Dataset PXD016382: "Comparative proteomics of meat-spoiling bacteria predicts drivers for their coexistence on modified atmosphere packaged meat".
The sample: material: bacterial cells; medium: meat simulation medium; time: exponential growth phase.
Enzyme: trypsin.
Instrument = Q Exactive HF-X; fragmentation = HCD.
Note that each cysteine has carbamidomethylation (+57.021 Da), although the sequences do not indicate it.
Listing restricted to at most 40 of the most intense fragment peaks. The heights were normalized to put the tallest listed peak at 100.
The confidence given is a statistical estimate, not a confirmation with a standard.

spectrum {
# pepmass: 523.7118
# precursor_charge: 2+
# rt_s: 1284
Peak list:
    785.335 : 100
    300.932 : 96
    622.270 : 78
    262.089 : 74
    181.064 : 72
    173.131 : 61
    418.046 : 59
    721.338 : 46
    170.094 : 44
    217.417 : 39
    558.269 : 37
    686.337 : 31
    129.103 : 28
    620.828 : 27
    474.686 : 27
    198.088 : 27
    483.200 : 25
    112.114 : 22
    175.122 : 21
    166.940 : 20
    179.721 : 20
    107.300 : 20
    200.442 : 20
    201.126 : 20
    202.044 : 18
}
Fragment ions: y1 +R at 175.122, y5 at 622.270, y6 +Y at 785.335, b2 +NM(ox) at 262.089, b2-64 at 198.088
Peptide matches:
- NM(ox)YGM(ox)NER - 90%
Calculated mass: 1045.3957 Da; Precursor mass error: +12.7 ppm; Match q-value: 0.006; Measured neutral mass: 1045.409 Da; Order not fixed by the main ion series: N1-M2, G4-E7